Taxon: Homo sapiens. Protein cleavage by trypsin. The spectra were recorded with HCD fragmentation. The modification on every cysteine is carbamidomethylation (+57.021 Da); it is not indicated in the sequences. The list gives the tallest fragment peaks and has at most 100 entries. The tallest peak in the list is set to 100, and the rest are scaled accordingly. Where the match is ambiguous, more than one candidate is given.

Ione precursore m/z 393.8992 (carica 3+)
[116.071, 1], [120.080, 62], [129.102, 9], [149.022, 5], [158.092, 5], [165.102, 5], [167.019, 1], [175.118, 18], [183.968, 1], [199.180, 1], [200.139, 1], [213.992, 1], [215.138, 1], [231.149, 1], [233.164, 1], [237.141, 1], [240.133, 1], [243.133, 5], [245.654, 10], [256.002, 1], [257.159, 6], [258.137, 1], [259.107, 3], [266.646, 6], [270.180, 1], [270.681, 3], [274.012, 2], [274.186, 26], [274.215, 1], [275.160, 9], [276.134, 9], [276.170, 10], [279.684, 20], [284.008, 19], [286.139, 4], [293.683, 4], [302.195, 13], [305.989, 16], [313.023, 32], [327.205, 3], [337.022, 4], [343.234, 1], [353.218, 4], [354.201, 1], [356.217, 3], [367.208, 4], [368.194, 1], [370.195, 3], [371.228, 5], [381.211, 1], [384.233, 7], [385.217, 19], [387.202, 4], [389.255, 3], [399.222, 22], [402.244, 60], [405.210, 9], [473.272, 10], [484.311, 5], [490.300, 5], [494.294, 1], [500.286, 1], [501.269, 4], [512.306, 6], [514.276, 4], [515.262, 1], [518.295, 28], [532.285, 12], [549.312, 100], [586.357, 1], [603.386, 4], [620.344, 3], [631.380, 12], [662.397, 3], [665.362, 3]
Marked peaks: 175.118 [y1 +R] | 274.186 [y2 +V] | 402.244 [y3 +Q] | 549.312 [y4 +F] | 275.160 [y4++] | 662.397 [y5 +I] | 276.170 [b2 +FK] | 405.210 [b3 +E] | 518.295 [b4 +L] | 631.380 [b5 +I] | 158.092 [y1-NH3] | 257.159 [y2-NH3] | 384.233 [y3-H2O] | 385.217 [y3-NH3] | 532.285 [y4-NH3] | 266.646 [y4-NH3++] | 387.202 [b3-H2O] | 500.286 [b4-H2O] | 501.269 [b4-NH3] | 381.211 [b6-NH3++] | 490.300 [a4] | 603.386 [a5] | 215.138 [int(EL-CO)] | 243.133 [int(EL)] | 276.134 [int(FQ)] | 353.218 [int(KEL-H2O)] | 356.217 [int(ELI)] | 371.228 [int(KEL)] | 484.311 [int(KELI)] | 120.080 [F immonium]
Potential peptides:
- FKELIFQVR - 99%
Molecular formula: C57H90N14O13; Error: -4.6 ppm; Explained intensity: 66%; Protein match: GTP-binding protein Rit2 (RIT2, Q99578); Location: 113-121; Protein's organism: Homo sapiens; Measured neutral mass: 1178.676 Da; Order taken from the database: F1-K2